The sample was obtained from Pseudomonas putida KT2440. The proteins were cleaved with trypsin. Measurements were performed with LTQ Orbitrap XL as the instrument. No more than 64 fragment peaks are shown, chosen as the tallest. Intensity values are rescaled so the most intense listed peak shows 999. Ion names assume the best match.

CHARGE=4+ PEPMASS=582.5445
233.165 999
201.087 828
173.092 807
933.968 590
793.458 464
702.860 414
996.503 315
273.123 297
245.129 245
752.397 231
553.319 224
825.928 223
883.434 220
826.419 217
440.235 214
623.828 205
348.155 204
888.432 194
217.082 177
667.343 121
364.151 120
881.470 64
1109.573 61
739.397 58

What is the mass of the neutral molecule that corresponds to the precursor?
2326.149 Da; that is (m/z − 1.00728) times 4.

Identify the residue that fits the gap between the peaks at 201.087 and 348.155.
The gap comes to 147.068. The residue that fits is phenylalanine (F), residue mass 147.068.

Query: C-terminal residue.
Arginine (R).

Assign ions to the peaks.
y3 440.24
y4 553.32
y5 739.40
y7 881.47
y8 996.50
y9 1109.57
y10++ 623.83
y11++ 667.34
y12++ 702.86
y13++ 752.40
y14++ 825.93
y15++ 883.43
y16++ 933.97
b2 201.09
b3 348.16
a2 173.09
internal-TD 217.08
internal-TDF 364.15

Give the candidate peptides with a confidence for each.
AEFITDFVASHLDAAWLHQR, 99%

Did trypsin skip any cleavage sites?
No.